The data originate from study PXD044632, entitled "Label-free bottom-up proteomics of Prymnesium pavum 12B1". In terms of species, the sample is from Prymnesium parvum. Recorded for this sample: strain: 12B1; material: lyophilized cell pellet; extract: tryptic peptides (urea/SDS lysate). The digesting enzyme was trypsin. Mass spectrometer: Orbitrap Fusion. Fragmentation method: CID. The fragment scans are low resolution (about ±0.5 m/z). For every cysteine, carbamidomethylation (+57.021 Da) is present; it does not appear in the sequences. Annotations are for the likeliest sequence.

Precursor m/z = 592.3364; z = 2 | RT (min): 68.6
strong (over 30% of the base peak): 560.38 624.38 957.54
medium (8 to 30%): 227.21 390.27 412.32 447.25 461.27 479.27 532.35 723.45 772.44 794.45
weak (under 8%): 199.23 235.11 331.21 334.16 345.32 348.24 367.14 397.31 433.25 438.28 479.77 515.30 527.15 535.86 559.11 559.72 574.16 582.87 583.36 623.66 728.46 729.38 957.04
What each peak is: 199.23 -> a2; 227.21 -> b2; 390.27 -> b3; 412.32 -> y4; 433.25 -> a4; 461.27 -> b4; 479.27 -> y9++; 532.35 -> a5; 560.38 -> b5; 583.36 -> p-H2O++; 624.38 -> y6; 723.45 -> y7; 772.44 -> b7; 794.45 -> y8; 957.54 -> y9
Candidate peptides:
1. ILYAVPDPPAK - 0.99
Monoisotopic mass: 1182.6649 Da
Error: -5.6 ppm
Backbone bonds with an ion: 5 of 10
Protein: Uncharacterized protein (AB1Y20_019981, A0AB34JTT7)
Protein positions: 59-69
Species: Prymnesium parvum
Precursor neutral mass: 1182.658 Da
Order taken from the database: P6-D7, P8-K11